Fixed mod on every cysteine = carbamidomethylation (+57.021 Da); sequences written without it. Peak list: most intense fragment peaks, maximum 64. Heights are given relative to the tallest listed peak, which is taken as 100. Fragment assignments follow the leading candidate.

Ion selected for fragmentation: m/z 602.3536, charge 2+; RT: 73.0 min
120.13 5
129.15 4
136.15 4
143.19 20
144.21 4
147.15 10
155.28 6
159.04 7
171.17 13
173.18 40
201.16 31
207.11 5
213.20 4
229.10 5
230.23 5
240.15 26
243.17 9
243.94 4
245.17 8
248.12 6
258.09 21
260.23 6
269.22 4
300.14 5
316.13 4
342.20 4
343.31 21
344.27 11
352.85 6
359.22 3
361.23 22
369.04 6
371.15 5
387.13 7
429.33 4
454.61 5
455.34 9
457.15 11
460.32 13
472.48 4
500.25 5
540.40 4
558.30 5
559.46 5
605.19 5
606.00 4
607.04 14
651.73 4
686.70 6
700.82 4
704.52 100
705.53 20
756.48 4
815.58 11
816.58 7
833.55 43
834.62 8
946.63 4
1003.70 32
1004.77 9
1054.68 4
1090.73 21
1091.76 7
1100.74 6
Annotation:
m/z 704.52: y6
m/z 833.55: y7
m/z 173.18: a2
m/z 1003.70: y9
m/z 201.16: b2
m/z 240.15: b3-H2O
m/z 361.23: y3
m/z 258.09: b3
m/z 343.31: a4 or y3-H2O
m/z 1090.73: y10
m/z 705.53: y6 13C
m/z 460.32: y4
m/z 815.58: y7-H2O or a8
m/z 147.15: y1
m/z 1004.77: y9 13C
m/z 834.62: y7 13C
m/z 1091.76: y10 13C
m/z 248.12: y2
m/z 352.85: y6 2+
m/z 371.15: b4
m/z 500.25: b5
m/z 120.13: imm F
m/z 946.63: y8
m/z 129.15: y1-H2O
Candidate: LSGLEPFVLTK
How sure: confident
Mods: none
Chemical formula: C57H94N12O16
Theoretical neutral mass: 1202.6911 Da
Error: +1.3 ppm
Cleavages seen: 9 of 10
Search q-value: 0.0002
Residues the ladder does not order: P6-F7

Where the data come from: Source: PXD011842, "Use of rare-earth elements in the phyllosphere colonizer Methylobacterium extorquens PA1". The sample analysed here came from Methylorubrum extorquens PA1. Sample conditions: strain: PA1; material: bacterial cells. Digest: trypsin. Which instrument and fragmentation? Orbitrap Fusion and HCD. Fragments were measured at unit resolution, so match them within 0.5 m/z.